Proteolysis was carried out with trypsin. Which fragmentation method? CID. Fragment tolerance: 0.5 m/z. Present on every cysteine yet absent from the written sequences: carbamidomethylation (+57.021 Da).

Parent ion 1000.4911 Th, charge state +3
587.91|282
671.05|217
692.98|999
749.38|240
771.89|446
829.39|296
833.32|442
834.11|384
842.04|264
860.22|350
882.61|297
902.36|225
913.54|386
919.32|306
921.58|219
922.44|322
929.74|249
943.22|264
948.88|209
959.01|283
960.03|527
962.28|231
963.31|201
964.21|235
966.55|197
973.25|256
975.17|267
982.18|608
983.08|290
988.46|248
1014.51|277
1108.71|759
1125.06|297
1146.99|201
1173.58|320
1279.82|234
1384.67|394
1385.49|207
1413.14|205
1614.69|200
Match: DVDLLNITSMACPALPLCPLAQTEAER via the M+1 peak - 0.85
Elemental formula: C127H212N34O43S3
Neutral mass: 2998.451 Da (M+1 peak)
Stretches of unproven order: D1-I7, T8-M10, P13-A14, P16-L17, C18-E26
Interpreted peaks: y10++ 587.91; y12++ 692.98; y13++ 749.38; y15++ 833.32; y16++ 913.54; y17++ 948.88; y9 or y18++ 1014.51; y20++ 1108.71; b11 1173.58; y12 1384.67; y12 M+1 1385.49; b26++ 1413.14; b15 1614.69